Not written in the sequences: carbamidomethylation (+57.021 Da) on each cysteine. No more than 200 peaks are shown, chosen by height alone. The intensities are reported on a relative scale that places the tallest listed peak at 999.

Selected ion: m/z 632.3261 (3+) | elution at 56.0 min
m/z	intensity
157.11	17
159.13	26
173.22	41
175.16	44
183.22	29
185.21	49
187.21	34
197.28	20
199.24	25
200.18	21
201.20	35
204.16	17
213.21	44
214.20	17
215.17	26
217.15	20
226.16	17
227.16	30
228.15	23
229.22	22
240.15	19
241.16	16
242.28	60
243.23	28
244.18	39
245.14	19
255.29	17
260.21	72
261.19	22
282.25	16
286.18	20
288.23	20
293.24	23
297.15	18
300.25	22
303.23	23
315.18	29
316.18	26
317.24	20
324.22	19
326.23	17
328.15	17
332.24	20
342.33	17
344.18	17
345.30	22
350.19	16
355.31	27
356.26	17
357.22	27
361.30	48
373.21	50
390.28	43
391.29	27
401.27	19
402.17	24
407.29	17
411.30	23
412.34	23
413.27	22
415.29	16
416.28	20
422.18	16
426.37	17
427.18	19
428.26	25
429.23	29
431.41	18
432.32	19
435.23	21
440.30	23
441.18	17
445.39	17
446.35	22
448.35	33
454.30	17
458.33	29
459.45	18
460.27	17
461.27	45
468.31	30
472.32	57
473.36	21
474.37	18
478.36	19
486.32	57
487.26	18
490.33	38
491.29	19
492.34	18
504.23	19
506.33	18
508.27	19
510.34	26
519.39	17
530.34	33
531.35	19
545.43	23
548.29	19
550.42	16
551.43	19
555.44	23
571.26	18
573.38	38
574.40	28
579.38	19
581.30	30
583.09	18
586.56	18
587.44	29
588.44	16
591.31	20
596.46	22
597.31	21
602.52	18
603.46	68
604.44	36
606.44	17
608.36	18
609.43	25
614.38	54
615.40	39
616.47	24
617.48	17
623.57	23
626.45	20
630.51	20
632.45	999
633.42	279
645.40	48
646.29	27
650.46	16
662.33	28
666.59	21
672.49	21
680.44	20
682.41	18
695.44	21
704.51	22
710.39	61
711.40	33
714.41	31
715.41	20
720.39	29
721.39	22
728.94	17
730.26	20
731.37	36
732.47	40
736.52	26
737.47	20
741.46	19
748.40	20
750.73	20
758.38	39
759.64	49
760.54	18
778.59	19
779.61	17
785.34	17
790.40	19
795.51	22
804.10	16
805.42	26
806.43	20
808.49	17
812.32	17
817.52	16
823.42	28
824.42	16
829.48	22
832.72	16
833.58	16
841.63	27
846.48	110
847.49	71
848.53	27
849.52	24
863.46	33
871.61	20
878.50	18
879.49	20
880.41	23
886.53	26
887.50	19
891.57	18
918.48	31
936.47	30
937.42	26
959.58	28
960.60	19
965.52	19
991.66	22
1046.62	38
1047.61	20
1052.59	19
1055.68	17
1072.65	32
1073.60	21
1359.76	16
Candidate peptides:
1. IKN[+0.9840]AYEESLDQLETLK [probable, 95%]
Monoisotopic mass: 1893.9571 Da
Cleavages seen: 14 of 15
Precursor neutral mass: 1893.956 Da
Identified fragments: 242.28 (b2) | 260.21 (y2) | 357.22 (b3) | 361.30 (y3) | 411.30 (b4-NH3) | 428.26 (b4) | 490.33 (y4) | 573.38 (b5-H2O) | 591.31 (b5) | 603.46 (y5) | 604.44 (y5 isotope) | 720.39 (b6) | 731.37 (y6) | 829.48 (y7-NH3) | 846.48 (y7) | 847.49 (y7 isotope) | 891.57 (y15^2) | 936.47 (b8) | 959.58 (y8) | 960.60 (y8 isotope) | 1046.62 (y9) | 1047.61 (y9 isotope)

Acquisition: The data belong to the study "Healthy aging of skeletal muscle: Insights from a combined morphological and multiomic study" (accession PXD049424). In terms of species, the sample is from Homo sapiens. Conditions of this sample: material: skeletal muscle biopsy; clinical group: healthy (no neuromuscular disorder); extract: whole tissue protein lysate, tryptic digest. Protease: trypsin. Instrument used: Orbitrap Fusion Lumos. Fragmentation used: HCD. Fragments were measured at unit resolution, so match them within 0.5 m/z.